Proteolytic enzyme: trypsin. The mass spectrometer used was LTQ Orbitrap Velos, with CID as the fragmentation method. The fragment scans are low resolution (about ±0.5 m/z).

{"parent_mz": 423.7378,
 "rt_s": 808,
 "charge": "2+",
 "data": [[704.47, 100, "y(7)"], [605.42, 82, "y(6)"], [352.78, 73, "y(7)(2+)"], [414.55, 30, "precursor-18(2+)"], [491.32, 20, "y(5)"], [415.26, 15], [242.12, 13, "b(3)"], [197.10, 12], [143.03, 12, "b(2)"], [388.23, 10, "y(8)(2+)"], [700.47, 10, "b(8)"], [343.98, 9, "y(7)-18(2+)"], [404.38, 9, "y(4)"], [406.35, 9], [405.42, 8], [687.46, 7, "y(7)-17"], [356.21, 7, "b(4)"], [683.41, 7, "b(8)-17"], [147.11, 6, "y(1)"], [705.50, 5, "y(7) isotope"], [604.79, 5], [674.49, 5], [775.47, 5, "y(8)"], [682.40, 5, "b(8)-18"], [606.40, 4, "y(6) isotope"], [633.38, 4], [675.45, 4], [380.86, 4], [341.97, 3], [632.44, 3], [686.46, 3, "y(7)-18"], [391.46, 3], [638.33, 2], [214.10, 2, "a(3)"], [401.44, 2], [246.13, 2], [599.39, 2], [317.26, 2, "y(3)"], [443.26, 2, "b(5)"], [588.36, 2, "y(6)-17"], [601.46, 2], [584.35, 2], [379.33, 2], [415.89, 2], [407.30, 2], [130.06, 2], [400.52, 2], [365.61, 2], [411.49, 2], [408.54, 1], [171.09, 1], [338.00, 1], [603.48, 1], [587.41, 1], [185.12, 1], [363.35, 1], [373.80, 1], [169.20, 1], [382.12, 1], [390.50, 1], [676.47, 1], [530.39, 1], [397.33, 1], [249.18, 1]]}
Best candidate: AAVNSSAVK
Posterior probability: 0.99
Molecular formula: C35H63N11O13; Monoisotopic mass: 845.4607 Da; Precursor error: +0.4 ppm; Bonds covered: 7 of 8; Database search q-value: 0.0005; Measured neutral mass: 845.461 Da; Stretches of unproven order: A7-V8